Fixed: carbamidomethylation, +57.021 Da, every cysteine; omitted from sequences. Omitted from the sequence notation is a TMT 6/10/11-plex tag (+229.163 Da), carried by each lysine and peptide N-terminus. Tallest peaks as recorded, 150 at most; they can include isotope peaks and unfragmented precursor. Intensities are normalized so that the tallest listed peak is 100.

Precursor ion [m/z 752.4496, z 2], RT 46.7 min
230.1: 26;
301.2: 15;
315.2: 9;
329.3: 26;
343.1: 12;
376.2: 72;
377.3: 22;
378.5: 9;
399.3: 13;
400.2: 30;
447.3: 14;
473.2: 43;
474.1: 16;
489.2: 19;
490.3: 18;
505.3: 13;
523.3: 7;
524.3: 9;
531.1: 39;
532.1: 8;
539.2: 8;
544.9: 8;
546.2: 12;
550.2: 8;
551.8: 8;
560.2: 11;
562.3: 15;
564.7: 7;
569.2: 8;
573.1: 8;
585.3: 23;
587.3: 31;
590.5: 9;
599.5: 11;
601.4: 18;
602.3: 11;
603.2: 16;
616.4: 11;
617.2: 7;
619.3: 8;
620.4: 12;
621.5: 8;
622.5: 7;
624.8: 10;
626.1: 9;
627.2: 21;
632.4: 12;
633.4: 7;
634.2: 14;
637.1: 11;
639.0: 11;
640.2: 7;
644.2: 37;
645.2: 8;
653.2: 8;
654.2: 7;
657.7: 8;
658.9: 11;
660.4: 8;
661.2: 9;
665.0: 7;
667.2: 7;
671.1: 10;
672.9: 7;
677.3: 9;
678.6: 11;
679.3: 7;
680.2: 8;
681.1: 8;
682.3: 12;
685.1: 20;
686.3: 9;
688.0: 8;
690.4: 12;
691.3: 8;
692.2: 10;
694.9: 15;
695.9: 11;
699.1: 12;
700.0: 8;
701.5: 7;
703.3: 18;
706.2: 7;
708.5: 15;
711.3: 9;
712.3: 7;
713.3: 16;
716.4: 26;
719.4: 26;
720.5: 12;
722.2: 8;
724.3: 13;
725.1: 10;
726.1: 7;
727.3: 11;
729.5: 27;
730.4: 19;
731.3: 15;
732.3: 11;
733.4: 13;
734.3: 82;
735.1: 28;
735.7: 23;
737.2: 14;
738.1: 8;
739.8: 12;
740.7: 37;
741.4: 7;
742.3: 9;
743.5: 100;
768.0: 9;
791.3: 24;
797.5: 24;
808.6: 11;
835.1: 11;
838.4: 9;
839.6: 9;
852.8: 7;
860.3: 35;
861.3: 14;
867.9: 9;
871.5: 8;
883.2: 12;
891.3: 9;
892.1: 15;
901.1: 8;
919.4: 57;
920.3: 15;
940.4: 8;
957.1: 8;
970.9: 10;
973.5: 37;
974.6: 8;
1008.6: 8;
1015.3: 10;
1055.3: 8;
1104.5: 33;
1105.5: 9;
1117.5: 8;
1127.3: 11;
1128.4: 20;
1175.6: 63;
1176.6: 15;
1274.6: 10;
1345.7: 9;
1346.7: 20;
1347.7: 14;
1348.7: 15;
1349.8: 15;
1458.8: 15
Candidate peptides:
#1 VAMLFQPTVLR, secure
Cleavages seen: 7 of 10; From protein: Immunoglobulin-like domain-containing receptor 2 (ILDR2, Q71H61); Taxon: Homo sapiens; Measured neutral mass: 1502.885 Da
Matched peaks: 743.5 precursor-H2O(2+), 1175.6 y10, 919.4 b6, 531.1 b3, 644.2 b4, 973.5 y8, 860.3 y7, 1104.5 y9, 400.2 b2, 791.3 b5, 585.3 y5, 713.3 y6, 1176.6 y10 iso1, 920.3 b6 iso1, 861.3 y7 iso1, 1105.5 y9 iso1, 974.6 y8 iso1, 645.2 b4 iso1, 1117.5 b8, 532.1 b3 iso1

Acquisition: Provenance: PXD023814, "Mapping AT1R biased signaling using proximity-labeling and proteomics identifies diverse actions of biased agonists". In terms of species, the sample is from Homo sapiens. Sample conditions: material: cells (streptavidin-enriched proximity-labeled proteins); genotype: doxycycline-inducible AT1R-APEX overexpression; extract: biotin-streptavidin enrichment; method: TMT multiplexed labeling, Orbitrap. The enzyme used for digestion was trypsin. Fragmentation used: CID. Fragment tolerance: 0.5 m/z.